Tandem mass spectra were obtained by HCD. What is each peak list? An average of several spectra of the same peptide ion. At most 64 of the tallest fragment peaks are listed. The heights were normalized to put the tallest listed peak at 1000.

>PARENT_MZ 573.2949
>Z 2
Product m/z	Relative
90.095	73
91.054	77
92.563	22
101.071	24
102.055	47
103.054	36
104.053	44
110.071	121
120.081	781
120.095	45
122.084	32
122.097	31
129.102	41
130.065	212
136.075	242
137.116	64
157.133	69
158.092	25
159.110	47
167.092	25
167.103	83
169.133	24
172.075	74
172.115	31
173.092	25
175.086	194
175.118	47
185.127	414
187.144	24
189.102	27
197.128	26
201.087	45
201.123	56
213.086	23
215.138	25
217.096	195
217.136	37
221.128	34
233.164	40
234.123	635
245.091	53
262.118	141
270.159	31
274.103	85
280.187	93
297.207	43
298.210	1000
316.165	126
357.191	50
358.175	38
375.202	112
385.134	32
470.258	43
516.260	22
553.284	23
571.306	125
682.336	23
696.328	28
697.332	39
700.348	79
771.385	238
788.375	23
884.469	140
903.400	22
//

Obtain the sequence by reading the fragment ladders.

With a charge of 2+, the precursor at m/z 573.2949 amounts to 1144.575 Da as a neutral molecule.

Reading from the C-terminal end, the y series starts at water plus a proton (19.018):
y1 185.127: +166.109 = R(+10.01)
y2 298.210: +113.083 = L/I
y4 470.258: +172.048 = a gap (could be D + G, in either order)
y5 571.306: +101.048 = T
y6 700.348: +129.042 = E
y7 771.385: +71.037 = A
y8 884.469: +113.084 = L/I
Interval from the last y ion to the full peptide (MH+): 261.11 = a gap (could be F + N, in either order)

b ions: N-terminus first, starting mass one proton (1.007):
b2 262.118: +261.111 = a gap (could be F + N, in either order)
b3 375.202: +113.084 = L/I

So far the sequence reads <261.111>LAET<172.048>LR(+10), with masses in place of the unread parts. Read L as L or I.

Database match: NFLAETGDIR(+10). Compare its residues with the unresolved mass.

261.111 Da is NF, whose residues add up to 261.111.
172.048 Da is GD, whose residues add up to 172.048.
The peptide's calculated mass is 1144.575 Da.

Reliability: 0.99
Assignments: 102.055 [imm(E)]; 120.081 [imm(F)]; 173.092 [int AE-CO]; 185.127 [y1]; 201.087 [int AE]; 234.123 [a2]; 245.091 [b2-NH3]; 262.118 [b2]; 274.103 [int TGD]; 298.210 [y2]; 357.191 [b3-H2O]; 358.175 [b3-NH3]; 375.202 [b3]; 470.258 [y4]; 571.306 [y5]; 682.336 [y6-H2O]; 700.348 [y6]; 771.385 [y7]; 884.469 [y8]